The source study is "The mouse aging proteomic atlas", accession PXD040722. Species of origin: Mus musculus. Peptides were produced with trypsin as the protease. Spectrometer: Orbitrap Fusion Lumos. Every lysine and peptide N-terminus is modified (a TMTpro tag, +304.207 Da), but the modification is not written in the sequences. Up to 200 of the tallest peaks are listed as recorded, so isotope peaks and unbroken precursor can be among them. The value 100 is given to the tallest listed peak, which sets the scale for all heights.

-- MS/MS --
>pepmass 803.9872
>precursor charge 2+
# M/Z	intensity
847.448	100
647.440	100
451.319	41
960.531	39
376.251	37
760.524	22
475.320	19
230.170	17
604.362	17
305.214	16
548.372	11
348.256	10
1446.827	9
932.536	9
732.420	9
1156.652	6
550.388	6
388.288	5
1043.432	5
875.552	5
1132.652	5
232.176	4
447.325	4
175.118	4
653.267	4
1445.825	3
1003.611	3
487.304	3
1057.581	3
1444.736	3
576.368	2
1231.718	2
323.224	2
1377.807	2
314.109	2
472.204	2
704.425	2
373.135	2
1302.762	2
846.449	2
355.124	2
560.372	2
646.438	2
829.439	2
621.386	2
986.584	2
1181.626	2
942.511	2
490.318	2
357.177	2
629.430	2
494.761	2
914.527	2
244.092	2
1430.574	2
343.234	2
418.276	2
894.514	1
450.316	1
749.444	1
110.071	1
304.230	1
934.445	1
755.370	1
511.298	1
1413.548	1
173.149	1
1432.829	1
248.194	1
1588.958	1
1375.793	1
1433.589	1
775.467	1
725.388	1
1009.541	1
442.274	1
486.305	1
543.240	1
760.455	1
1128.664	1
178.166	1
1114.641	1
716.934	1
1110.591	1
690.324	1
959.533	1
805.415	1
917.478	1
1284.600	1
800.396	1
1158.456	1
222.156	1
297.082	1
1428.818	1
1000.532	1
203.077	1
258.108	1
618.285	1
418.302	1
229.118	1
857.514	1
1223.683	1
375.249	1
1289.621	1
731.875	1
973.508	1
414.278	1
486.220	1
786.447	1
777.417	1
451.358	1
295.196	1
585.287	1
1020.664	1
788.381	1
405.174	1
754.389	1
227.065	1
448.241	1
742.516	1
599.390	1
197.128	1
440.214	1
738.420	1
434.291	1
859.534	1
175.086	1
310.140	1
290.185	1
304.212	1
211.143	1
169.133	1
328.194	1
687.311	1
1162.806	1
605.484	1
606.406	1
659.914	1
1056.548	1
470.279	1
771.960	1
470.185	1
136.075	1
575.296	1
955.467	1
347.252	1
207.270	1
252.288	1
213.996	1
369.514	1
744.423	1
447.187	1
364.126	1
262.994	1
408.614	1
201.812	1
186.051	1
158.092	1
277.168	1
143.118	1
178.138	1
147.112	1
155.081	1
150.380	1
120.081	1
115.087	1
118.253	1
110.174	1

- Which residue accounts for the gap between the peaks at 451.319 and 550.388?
  Subtraction gives 99.069, which matches the residue mass of valine (V) (99.068).

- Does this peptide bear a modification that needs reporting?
  No, none to report.

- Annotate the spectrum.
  [(451.32, "y1"), (550.39, "y2"), (647.44, "y3"), (760.52, "y4"), (875.55, "y5"), (1003.61, "y6"), (1132.65, "y7"), (1231.72, "y8"), (376.25, "b1"), (475.32, "b2"), (604.36, "b3"), (732.42, "b4"), (847.45, "b5"), (960.53, "b6"), (1057.58, "b7"), (1156.65, "b8"), (434.29, "y1-NH3"), (629.43, "y3-H2O"), (742.52, "y4-H2O"), (986.58, "y6-NH3"), (1114.64, "y7-H2O"), (829.44, "b5-H2O"), (348.26, "a1"), (447.33, "a2"), (576.37, "a3"), (704.43, "a4"), (932.54, "a6"), (1128.66, "a8"), (169.13, "int PV-CO"), (197.13, "int PV"), (211.14, "int IP"), (229.12, "int VE"), (244.09, "int QD"), (258.11, "int EQ"), (355.12, "int EQD-H2O"), (357.18, "int VEQ"), (373.14, "int EQD"), (472.20, "int VEQD"), (486.22, "int EQDI"), (305.21, "cleaved tag")]

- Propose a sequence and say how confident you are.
  AVEQDIPVK - 0.99

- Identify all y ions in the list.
  y1, y2, y3, y4, y5, y6, y7 and y8.

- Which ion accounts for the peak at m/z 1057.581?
  m/z 1057.581 = b7; the first 7 residues (AVEQDIP), charge 1+.

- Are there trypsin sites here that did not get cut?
  Count: 0.

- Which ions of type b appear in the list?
  b1, b2, b3, b4, b5, b6, b7 and b8.